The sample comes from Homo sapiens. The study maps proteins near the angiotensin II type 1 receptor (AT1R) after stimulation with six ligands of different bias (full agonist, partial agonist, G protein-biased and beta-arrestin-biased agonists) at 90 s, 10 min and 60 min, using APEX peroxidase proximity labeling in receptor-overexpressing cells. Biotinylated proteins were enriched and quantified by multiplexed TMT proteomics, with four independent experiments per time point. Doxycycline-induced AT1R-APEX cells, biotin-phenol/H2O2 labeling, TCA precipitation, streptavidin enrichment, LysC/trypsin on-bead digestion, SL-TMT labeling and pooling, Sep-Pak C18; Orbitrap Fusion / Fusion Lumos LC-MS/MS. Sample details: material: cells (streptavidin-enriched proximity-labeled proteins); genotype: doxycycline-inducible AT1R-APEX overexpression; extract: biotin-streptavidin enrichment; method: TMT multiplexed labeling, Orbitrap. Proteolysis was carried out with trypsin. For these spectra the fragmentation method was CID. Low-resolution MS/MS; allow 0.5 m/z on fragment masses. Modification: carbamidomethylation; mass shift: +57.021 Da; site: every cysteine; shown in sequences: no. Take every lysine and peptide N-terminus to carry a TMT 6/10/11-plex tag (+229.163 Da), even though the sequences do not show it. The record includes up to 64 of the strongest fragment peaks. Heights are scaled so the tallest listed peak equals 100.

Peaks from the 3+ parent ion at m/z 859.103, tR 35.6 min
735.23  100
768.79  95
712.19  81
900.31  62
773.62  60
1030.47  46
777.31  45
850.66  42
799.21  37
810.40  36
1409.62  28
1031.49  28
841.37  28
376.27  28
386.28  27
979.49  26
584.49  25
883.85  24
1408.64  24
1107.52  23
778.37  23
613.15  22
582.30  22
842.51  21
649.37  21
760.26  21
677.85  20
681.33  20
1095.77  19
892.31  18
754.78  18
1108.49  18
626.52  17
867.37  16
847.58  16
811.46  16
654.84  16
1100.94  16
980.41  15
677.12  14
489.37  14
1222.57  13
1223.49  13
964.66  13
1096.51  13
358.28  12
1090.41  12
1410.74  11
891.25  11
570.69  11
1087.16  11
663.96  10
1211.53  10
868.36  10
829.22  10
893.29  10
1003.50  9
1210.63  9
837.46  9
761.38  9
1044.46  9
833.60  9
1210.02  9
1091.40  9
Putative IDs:
1) GVPVVEGYHGEDQSDQCLK	confident
Chemical formula: C105[13C]8H177N27[15N]2O37S
Share of listed intensity explained: 60%
Cleavages seen: 15 of 18
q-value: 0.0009
Source protein: Methylcrotonoyl-CoA carboxylase subunit alpha, mitochondrial (MCCC1, Q96RQ3)
Position in protein: 174-192
Species: Homo sapiens
Order taken from the database: G1-V2, P3-V4, G10-E11
Identified fragments: 358.28 a2 or y1-H2O; 376.27 y1; 386.28 b2; 489.37 y2; 582.30 b4; 584.49 b9²⁺; 649.37 y3; 677.85 b11²⁺; 681.33 b5; 735.23 b12²⁺; 773.62 y11²⁺; 777.31 y4; 778.37 y4+i; 799.21 b13²⁺; 810.40 b6; 811.46 b6+i; 833.60 b14-H2O²⁺; 867.37 b7; 868.36 b7+i; 883.85 y13²⁺; 892.31 y5; 893.29 y5+i; 900.31 b15²⁺; 979.49 y6; 980.41 y6+i; 1030.47 b8; 1031.49 b8+i; 1044.46 b17²⁺; 1095.77 y17²⁺; 1100.94 b18²⁺; 1107.52 y7; 1108.49 y7+i; 1222.57 y8; 1408.64 y10